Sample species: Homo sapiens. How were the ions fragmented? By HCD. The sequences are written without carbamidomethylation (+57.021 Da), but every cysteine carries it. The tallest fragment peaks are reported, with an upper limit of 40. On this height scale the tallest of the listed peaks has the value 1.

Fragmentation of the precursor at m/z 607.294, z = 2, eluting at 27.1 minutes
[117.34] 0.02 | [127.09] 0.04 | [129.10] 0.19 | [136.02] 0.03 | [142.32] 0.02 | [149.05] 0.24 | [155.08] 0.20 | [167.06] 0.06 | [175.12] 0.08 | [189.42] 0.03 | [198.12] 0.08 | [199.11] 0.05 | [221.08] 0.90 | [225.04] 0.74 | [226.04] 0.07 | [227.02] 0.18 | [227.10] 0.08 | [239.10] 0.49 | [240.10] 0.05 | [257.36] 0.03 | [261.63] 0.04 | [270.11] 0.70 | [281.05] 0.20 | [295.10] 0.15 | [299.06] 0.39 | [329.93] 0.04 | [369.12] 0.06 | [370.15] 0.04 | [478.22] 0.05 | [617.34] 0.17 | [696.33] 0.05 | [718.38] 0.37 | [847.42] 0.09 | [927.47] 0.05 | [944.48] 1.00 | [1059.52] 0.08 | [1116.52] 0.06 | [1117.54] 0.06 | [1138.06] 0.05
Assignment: PGDPETNNTIR [very strong, 99%]
Modified residues: none
Molecular formula: C49H80N16O20
Protein match: Pre-mRNA-processing factor 39 (PRPF39, Q86UA1)
Order taken from the database: N7-I10
Peak identities: 127.09 (a_2), 155.08 (b_2), 175.12 (y_1), 270.11 (b_3), 617.34 (y_5), 718.38 (y_6), 847.42 (y_7), 944.48 (y_8), 1059.52 (y_9), 1116.52 (y_10), 1117.54 (y_10 M+1)